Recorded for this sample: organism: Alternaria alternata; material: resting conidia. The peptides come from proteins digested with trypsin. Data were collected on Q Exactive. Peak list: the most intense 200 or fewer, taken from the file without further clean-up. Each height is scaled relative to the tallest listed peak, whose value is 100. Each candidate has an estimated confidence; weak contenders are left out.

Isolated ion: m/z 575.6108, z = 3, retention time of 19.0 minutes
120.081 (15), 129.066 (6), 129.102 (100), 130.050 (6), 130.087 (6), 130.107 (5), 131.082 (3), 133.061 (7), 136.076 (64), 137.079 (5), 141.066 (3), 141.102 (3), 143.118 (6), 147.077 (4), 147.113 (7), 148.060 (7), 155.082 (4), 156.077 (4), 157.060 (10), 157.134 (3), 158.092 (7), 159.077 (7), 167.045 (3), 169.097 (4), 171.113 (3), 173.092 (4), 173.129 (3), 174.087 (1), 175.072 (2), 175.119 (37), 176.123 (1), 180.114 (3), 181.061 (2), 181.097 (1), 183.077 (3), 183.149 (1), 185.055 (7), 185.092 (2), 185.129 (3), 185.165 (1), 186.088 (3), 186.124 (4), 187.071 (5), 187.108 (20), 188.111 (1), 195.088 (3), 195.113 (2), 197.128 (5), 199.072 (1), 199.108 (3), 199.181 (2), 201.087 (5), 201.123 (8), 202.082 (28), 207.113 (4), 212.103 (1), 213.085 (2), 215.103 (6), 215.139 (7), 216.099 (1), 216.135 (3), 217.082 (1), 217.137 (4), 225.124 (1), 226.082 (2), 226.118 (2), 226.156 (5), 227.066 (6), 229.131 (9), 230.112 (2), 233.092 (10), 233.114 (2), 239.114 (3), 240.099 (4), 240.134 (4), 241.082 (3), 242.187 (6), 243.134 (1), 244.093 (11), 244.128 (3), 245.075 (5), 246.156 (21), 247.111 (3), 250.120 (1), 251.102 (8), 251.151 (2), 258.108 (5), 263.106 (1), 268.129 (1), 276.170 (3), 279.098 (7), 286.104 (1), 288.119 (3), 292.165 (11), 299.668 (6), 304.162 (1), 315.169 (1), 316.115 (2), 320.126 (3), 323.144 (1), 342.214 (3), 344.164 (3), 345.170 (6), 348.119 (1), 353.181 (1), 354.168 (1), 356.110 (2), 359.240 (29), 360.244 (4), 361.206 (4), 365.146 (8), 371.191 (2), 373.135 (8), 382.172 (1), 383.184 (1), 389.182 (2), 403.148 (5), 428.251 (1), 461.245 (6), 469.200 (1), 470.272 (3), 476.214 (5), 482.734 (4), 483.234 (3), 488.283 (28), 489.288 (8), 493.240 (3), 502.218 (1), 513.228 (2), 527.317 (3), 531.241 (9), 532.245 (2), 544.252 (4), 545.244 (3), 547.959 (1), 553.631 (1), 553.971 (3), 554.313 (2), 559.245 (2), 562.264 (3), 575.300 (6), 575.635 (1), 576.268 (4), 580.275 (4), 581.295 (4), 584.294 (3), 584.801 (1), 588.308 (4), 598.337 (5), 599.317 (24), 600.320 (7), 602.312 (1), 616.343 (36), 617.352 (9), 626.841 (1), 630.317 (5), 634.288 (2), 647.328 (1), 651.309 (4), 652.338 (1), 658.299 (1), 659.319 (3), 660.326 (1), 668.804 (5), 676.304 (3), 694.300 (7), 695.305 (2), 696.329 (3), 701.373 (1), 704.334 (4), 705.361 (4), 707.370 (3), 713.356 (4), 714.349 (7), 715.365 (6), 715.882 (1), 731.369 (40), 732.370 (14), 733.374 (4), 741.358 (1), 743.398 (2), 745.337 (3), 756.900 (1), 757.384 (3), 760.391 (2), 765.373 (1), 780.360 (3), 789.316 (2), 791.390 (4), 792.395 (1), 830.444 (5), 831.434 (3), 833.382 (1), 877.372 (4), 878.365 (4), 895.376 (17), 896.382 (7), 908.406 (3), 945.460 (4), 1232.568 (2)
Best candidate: SNYKSAEDVDQEIAR
Confidence in the match: strong, 90%
Runners-up: none
Mods: none; Molecular formula: C71H113N21O29; Precursor error: +5.4 ppm; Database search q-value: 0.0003; Neutral mass: 1723.811 Da
Annotation: 131.082 -> int(SA-CO), 136.076 -> imm. Y, 137.079 -> imm. Y 13C, 141.066 -> int(SA-H2O), 157.134 -> int(IA-CO), 158.092 -> y1-NH3, 159.077 -> int(SA), 173.092 -> int(AE-CO), 174.087 -> a2, 175.119 -> y1, 176.123 -> y1 13C, 183.077 -> int(AE-H2O), 185.055 -> b2-NH3, 185.129 -> int(IA), 187.108 -> int(DV-CO), 188.111 -> int(DV-CO) 13C, 201.087 -> int(AE), 202.082 -> b2, 215.103 -> int(DV), 215.139 -> int(EI-CO), 216.099 -> int(DQ-CO), 216.135 -> int(KS), 217.082 -> int(ED-CO), 225.124 -> int(EI-H2O), 227.066 -> int(ED-H2O), 229.131 -> y2-NH3, 230.112 -> int(QE-CO), 240.099 -> int(QE-H2O), 243.134 -> int(EI), 244.093 -> int(DQ), 245.075 -> int(ED), 246.156 -> y2, 258.108 -> int(QE), 288.119 -> int(SAE), 292.165 -> int(YK), 299.668 -> y5-H2O^2, 316.115 -> int(AED), 342.214 -> y3-NH3, 348.119 -> b3-NH3, 353.181 -> int(QEI-H2O), 359.240 -> y3, 360.244 -> y3 13C, 365.146 -> b3, 371.191 -> int(QEI), 373.135 -> int(DQE), 403.148 -> int(SAED), 470.272 -> y4-H2O, 476.214 -> b4-NH3, 488.283 -> y4, 489.288 -> y4 13C, 493.240 -> b4, 562.264 -> b5-H2O, 580.275 -> b5, 598.337 -> y5-H2O, 599.317 -> y5-NH3, 600.320 -> y5-NH3 13C, 616.343 -> y5, 617.352 -> y5 13C, 634.288 -> b6-NH3, 651.309 -> b6, 713.356 -> y6-H2O, 714.349 -> y6-NH3, 731.369 -> y6, 732.370 -> y6 13C, 733.374 -> y6 13C2, 780.360 -> b7, 830.444 -> y7, 877.372 -> b8-H2O, 895.376 -> b8, 896.382 -> b8 13C, 945.460 -> y8, 1232.568 -> y11